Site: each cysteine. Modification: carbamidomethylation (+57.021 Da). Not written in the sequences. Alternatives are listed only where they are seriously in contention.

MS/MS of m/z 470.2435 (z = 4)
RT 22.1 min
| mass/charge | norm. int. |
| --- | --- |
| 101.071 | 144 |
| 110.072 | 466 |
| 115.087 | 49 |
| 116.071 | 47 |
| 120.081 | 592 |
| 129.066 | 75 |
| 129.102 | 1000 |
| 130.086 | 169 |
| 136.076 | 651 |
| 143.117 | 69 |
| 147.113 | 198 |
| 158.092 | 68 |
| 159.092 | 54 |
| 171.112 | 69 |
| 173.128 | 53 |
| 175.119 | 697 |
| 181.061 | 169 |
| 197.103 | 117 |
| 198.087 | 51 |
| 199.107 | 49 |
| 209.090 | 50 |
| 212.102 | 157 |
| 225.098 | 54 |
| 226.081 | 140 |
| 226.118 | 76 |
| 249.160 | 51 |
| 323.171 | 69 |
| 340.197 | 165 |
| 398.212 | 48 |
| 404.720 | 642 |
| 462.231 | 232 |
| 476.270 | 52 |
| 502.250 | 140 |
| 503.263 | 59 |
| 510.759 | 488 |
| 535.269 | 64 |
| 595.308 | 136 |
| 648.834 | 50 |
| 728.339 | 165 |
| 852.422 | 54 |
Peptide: QNPNKYIPN(+0.98)GRPWHR (high)
Modifications: deamidation on N9 | Formula: C84H124N28O22 | Calculated mass: 1876.9445 Da | Backbone bonds with an ion: 6 of 14 | Protein: RNA-binding motif, single-stranded-interacting protein 1 (RBMS1, P29558) | Protein positions: 232-246 | Neutral mass: 1876.945 Da | Stretches of unproven order: Q1-K5, Y6-I7, G10-R11, P12-H14
Fragment matches:
  175.12 y1 +R
  595.31 y4 +PWH
  199.11 y4^3
  404.72 y6^2 +GR
  462.23 y7^2 +N(+0.98)
  510.76 y8^2 +P
  648.83 y10^2 +YI
  852.42 b14^2
  158.09 y1-NH3
  502.25 y8-NH3^2
  225.10 b2-H2O
  226.08 b2-NH3
  728.34 b6-NH3
  101.07 a1
  212.10 int NP
  340.20 int PNK
  503.26 int PNKY
  110.07 imm H
  136.08 imm Y
  159.09 imm W

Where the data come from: The sample comes from Homo sapiens. The sample: material: primary fibroblasts; treatment: untreated control; extract: nuclear protein fraction; method: LC-MS/MS Q Exactive, data-dependent, label-free. Protease used: trypsin. Ion dissociation was performed by HCD.